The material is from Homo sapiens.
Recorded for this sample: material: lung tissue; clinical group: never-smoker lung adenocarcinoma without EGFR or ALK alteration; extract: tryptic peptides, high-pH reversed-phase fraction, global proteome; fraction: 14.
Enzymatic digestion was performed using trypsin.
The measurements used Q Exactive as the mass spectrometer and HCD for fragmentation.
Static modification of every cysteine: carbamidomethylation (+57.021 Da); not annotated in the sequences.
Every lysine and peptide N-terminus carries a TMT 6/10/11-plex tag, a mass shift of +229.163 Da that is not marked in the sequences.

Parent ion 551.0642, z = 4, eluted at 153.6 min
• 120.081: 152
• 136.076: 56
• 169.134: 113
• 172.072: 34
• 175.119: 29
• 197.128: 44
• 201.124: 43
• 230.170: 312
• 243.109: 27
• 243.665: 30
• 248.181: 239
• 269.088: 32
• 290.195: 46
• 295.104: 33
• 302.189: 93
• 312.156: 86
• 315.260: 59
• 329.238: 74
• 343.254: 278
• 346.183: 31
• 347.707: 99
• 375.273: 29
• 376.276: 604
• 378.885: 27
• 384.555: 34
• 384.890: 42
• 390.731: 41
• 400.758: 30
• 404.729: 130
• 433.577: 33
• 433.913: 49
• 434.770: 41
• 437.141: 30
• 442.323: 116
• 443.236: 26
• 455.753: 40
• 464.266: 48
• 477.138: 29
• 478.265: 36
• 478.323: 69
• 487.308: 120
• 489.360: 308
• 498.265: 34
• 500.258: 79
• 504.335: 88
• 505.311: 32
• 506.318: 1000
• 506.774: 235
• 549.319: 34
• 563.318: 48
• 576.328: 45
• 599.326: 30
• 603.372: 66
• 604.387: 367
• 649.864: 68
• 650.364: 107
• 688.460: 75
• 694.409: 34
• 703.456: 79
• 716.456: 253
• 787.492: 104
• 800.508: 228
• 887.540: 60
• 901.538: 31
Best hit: LYPIANGNNQSPVDIK
How sure: 0.99
Mass error: +0.9 ppm; Matched intensity: 62%; Bond coverage: 12 of 15; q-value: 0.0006; Protein: Carbonic anhydrase 1 (CA1, P00915); Taxon: Homo sapiens; Observed mass: 2200.228 Da; Residues whose order the peaks leave open: G7-Q10
Labelled peaks: 136.076 is Imm-Y, 169.134 is int(PV-CO), 172.072 is int(NG), 197.128 is int(PV), 230.170 is cleaved tag, 243.109 is int(NQ), 312.156 is int(PVD), 315.260 is a1, 343.254 is b1, 376.276 is y1, 400.758 is y5^2, 478.323 is a2, 489.360 is y2, 506.318 is b2, 603.372 is b3, 604.387 is y3, 688.460 is a4, 703.456 is y4, 716.456 is b4, 787.492 is b5, 800.508 is y5, 887.540 is y6, 901.538 is b6